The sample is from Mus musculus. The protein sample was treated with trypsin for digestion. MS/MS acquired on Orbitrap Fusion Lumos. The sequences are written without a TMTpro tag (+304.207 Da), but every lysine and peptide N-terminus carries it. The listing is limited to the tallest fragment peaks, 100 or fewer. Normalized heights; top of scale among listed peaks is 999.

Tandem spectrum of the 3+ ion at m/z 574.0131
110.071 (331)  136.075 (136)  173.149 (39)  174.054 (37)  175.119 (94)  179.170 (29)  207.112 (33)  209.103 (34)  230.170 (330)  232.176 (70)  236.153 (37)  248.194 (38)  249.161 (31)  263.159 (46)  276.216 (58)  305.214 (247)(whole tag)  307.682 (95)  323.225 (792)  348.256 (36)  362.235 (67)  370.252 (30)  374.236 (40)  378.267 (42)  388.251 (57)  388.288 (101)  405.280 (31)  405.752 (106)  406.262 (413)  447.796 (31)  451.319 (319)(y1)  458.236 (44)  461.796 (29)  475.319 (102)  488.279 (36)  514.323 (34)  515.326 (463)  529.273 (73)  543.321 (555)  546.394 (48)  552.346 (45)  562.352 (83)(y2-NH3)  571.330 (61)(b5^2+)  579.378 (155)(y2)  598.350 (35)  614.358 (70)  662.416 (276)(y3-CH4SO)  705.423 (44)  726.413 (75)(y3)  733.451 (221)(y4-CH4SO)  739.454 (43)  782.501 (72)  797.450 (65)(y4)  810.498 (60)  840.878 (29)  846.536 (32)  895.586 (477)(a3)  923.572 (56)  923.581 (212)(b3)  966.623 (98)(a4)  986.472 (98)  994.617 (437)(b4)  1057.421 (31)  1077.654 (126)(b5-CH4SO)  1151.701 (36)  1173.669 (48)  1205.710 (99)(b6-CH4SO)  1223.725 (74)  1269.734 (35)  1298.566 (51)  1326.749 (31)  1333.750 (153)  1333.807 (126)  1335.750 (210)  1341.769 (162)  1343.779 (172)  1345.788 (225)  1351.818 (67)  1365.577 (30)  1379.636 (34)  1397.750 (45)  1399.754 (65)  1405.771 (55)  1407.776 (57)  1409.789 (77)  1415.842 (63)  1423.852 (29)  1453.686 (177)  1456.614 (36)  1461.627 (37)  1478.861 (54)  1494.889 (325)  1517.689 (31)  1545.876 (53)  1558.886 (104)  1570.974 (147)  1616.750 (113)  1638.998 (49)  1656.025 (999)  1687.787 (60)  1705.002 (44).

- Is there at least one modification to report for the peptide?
  Reportable modification: yes; oxidation on M5.

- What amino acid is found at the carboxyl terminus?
  K, that is, lysine.

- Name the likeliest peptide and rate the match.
  1) KGEAM[Oxidation]QK	0.95

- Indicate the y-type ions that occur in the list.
  y1, y2, y3 and y4.